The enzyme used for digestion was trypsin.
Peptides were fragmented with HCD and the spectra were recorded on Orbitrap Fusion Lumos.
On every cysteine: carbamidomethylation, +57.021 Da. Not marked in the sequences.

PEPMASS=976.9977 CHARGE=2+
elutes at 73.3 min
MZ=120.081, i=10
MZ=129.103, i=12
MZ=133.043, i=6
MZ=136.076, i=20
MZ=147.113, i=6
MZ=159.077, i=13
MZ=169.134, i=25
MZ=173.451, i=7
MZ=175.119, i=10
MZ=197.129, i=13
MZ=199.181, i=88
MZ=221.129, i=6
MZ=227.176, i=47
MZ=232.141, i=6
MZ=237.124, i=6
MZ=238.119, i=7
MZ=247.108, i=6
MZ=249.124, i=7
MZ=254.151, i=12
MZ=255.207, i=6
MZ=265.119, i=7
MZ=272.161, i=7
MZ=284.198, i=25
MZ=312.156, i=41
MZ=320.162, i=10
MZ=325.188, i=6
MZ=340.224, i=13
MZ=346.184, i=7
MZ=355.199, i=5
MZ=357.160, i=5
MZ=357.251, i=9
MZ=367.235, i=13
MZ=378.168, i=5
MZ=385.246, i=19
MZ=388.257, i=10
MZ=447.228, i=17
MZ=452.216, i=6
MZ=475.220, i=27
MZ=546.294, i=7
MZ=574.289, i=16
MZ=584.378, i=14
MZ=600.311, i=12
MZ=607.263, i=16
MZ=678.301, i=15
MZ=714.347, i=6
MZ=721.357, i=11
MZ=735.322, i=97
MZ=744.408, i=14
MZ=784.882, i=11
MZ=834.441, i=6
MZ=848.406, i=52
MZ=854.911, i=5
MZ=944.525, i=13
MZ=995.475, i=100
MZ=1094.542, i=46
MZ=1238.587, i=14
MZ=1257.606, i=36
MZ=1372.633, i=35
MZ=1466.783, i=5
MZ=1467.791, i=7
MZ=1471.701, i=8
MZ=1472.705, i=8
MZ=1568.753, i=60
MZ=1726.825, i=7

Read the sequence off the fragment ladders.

Precursor neutral mass is 1951.981 Da (m/z 976.9977, charge state 2+).

y series read C-terminus first; origin at water plus a proton (19.018):
y1 175.119: +156.101 = R
y2 232.141: +57.022 = G
y3 346.184: +114.043 = N
y4 447.228: +101.044 = T
y5 607.263: +160.035 = C(+57.02)
y6 678.301: +71.038 = A
y7 735.322: +57.021 = G
y8 848.406: +113.084 = L/I
y9 995.475: +147.069 = F
y10 1094.542: +99.067 = V
y11 1257.606: +163.064 = Y
y12 1372.633: +115.027 = D
y13 1471.701: +99.068 = V
y14 1568.753: +97.052 = P
y16 1726.825: +158.072 = possibly A + S, or G + T
Between the last y ion and the whole peptide (MH+): 226.16 = tentatively L/I + L/I

b series (read from the N-terminus; start 1.007, a proton):
b2 227.176: +226.169 = tentatively L/I + L/I
b3 284.198: +57.022 = G
b4 385.246: +101.048 = T

What the steps support is [gap 226.169]GTPVDYVFLGACTNGR; they leave the rest open. L stands for leucine or isoleucine, which have the same mass.

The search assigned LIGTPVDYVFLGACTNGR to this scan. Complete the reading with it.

LI weighs 226.168, for the gap of 226.169.
The whole peptide comes to 1951.983 Da, against 1951.981 measured.

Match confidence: almost certain
Assigned peaks:
120.081: F immonium
133.043: C(cam) immonium
136.076: Y immonium
159.077: GT internal
169.134: PV-CO internal
175.119: y1
197.129: PV internal
199.181: a2
227.176: b2
232.141: y2
254.151: IGT-H2O internal
272.161: IGT internal
284.198: b3
312.156: PVD internal
346.184: y3
355.199: GTPV internal
357.251: a4
367.235: b4-H2O
378.168: VDY internal
385.246: b4
447.228: y4
475.220: PVDY internal
574.289: PVDYV internal
607.263: y5
678.301: y6
721.357: PVDYVF internal
735.322: y7
784.882: y14 2+
848.406: y8
854.911: y16-H2O 2+
995.475: y9
1094.542: y10
1257.606: y11
1372.633: y12
1471.701: y13
1472.705: y13 isotope
1568.753: y14
1726.825: y16